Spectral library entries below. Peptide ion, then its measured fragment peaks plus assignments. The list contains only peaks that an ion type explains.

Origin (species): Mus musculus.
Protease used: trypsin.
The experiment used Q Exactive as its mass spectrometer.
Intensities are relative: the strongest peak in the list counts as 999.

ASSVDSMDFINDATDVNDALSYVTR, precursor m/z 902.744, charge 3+
214.12	13	internal VN
228.10	11	b3-H2O+
230.08	18	internal ND
276.17	14	y2+
301.12	27	internal NDA
327.17	12	b4-H2O+
334.11	11	internal DSM
375.24	18	y3+
442.19	10	b5-H2O+
460.20	17	b5+
529.23	14	b6-H2O+
538.30	65	y4+
625.33	264	y5+
738.42	202	y6+
793.30	37	b8+
809.45	375	y7+
922.36	17	b9-H2O+
924.48	269	y8+
940.38	56	b9+
1021.50	90	y9-NH3+
1038.53	999	y9+
1053.46	27	b10+
1137.59	294	y10+
1252.62	342	y11+
1353.67	369	y12+
1424.69	37	y13+
1653.77	70	y15+
Confidence in the match: very high, 99%

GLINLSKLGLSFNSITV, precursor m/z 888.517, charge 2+
201.12	124	y2-H2O+
219.13	207	y2+
284.20	126	b3+
331.14	102	internal SFN-H2O
349.15	122	internal SFN
370.25	95	a4+
381.22	118	b4-NH3+
398.24	337	b4+
494.30	163	b5-NH3+
511.33	306	b5+
581.33	220	b6-NH3+
598.35	121	b6+
726.46	267	b7+
821.53	171	b8-H2O+
839.54	999	b8+
896.56	192	b9+
920.47	114	y9-NH3+
1009.65	464	b10+
1096.67	379	b11+
1161.64	466	y11-NH3+
1427.80	294	b14-NH3+
Confidence in the match: very high, 99%

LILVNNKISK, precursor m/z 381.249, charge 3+
86.10	286	imm(L/I)
129.10	72	y1-H2O+
185.16	161	internal LV-CO
199.18	268	a2+
213.16	36	internal LV
227.18	68	b2+
229.09	38	internal NN
234.14	60	y2+
243.15	28	internal NK
347.23	62	y3+
352.21	56	y6++
357.19	68	internal NNK
389.25	32	b7-H2O++
401.74	121	y7++
456.26	34	internal VNNK
458.29	76	y8++
470.27	202	internal NNKI
475.33	75	y4+
572.34	24	y5-NH3+
589.36	145	y5+
685.39	77	y6-H2O+
686.38	217	y6-NH3+
703.41	999	y6+
785.46	71	y7-NH3+
802.48	463	y7+
915.57	57	y8+
Confidence in the match: very high, 99%

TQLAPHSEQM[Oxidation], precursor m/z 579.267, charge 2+
86.10	16	imm(L/I)
101.07	14	imm(Q)
110.07	19	imm(H)
166.05	42	y1+
202.12	15	a2+
207.12	16	internal PH-CO
212.10	37	b2-H2O+
213.09	23	b2-NH3+
225.10	15	internal HS
230.11	357	b2+
235.12	104	internal PH
276.10	40	y2-H2O+
277.08	54	y2-NH3+
294.11	31	y2+
306.16	14	internal APH
322.15	43	internal PHS
343.20	121	b3+
419.24	17	internal LAPH
451.19	80	internal PHSE
482.20	26	internal HSEQ
510.19	32	y4+
583.24	136	y5-CH4SO+
629.23	65	y5-H2O+
647.24	176	y5+
680.30	506	y6-CH4SO+
726.27	153	y6-H2O+
727.26	78	y6-NH3+
744.30	999	y6+
751.33	102	y7-CH4SO+
815.33	318	y7+
864.42	121	b8+
928.40	314	y8+
Confidence in the match: very high, 99%

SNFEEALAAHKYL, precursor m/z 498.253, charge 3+
110.07	77	imm(H)
120.08	259	imm(F)
136.08	67	imm(Y)
185.06	108	b2-NH3+
202.08	240	b2+
280.14	147	internal AAH
295.16	59	y2+
312.12	42	internal EEA-H2O
330.13	60	internal EEA
337.20	161	internal AHK
351.70	81	y6++
393.22	77	internal LAAH
406.16	146	internal FEE
408.24	384	y7++
423.26	311	y3+
429.22	70	internal HKY
477.20	73	internal FEEA
500.26	190	internal AHKY
508.29	50	y9++
560.32	620	y4+
631.35	480	y5+
702.39	999	y6+
815.47	284	y7+
886.51	458	y8+
Confidence in the match: very high, 99%